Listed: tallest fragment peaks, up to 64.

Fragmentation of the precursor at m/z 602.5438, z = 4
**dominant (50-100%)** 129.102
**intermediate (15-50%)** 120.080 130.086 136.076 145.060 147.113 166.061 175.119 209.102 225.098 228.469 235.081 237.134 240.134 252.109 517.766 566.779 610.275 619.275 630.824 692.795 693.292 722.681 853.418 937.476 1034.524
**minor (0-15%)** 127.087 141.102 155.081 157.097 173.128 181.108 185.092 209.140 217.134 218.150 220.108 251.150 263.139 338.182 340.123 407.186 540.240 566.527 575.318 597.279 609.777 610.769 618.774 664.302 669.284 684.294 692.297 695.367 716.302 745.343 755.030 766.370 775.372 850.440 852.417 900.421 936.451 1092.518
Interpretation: SGPSAHAHLYSQHPSFQTQQAK [90%]
Modified residues: none | Theoretical neutral mass: 2406.1465 Da | Precursor error: -0.2 ppm | Bond coverage: 10 of 21 | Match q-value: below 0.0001 | From protein: Zinc finger protein 687 (ZNF687, Q8N1G0)
Fragment ions: 129.102 -> y1-H2O, 1034.524 -> y9, 517.766 -> y9^2, 147.113 -> y1, 120.080 -> immonium F, 610.275 -> b12-NH3^2, 145.060 -> b2, 937.476 -> y8, 566.779 -> y20^4 isotope, 722.681 -> y19^3, 130.086 -> y1-NH3, 136.076 -> immonium Y, 775.372 -> y13^2, 218.150 -> y2, 850.440 -> y7, 766.370 -> y13-H2O^2, 609.777 -> b12-H2O^2, 566.527 -> y20^4, 575.318 -> y5, 745.343 -> b8, 755.030 -> y20^3

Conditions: Species: Homo sapiens. Sample conditions: strain: HEK-293T; material: nuclear extract; extract: mNeonGreen-Trap immunoprecipitation. Digestion was done with trypsin. Precursors were fragmented using HCD; instrument: Orbitrap Exploris 480.